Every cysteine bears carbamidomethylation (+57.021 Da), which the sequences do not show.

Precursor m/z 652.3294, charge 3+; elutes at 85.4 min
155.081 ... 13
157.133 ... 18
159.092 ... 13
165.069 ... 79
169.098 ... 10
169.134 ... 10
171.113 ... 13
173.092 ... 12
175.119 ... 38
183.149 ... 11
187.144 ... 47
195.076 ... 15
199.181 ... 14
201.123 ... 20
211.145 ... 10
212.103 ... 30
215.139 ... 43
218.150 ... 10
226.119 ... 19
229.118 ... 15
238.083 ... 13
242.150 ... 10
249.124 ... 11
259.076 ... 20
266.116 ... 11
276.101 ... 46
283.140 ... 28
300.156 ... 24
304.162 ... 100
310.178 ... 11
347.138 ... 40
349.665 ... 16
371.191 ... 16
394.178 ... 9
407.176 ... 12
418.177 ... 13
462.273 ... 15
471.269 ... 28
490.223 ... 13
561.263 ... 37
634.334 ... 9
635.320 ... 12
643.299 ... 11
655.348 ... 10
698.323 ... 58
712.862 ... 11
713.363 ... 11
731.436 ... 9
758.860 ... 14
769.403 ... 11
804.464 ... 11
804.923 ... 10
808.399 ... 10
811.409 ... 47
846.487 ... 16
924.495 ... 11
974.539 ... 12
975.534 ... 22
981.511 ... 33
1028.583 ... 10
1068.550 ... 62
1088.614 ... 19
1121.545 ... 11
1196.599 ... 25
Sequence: M(+15.99)QAALDLQSGILHAADER
Reliability: secure, 99%
Modified residues: oxidation on M1 | Error: +4.4 ppm | Matched intensity: 56% | Bonds covered: 15 of 17 | Protein's organism: Bombyx mori
Peak annotations:
171.113	int(GI)
175.119	y_1+
201.123	int(LD-CO)
212.103	b_2-CH4SO+
229.118	int(LD)
242.150	int(LQ)
259.076	b_2-NH3+
276.101	b_2+
283.140	b_3-CH4SO+
300.156	int(ALD)
304.162	y_2+
347.138	b_3+
349.665	y_6++
371.191	int(AALD)
418.177	b_4+
490.223	y_4+
561.263	y_5+
655.348	y_12++
698.323	y_6+
712.862	y_13++
713.363	y_13++ iso1
769.403	y_14++
804.923	y_15++
811.409	y_7+
924.495	y_8+
981.511	y_9+
1068.550	y_10+
1196.599	y_11+

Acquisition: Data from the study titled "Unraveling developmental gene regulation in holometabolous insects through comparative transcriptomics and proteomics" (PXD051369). The material is from Bombyx mori. Experimental condition: material: whole animal; time: egg, freshly laid (white); stage: egg. The proteins underwent trypsin digestion. Acquisition: HCD on Orbitrap Exploris 480.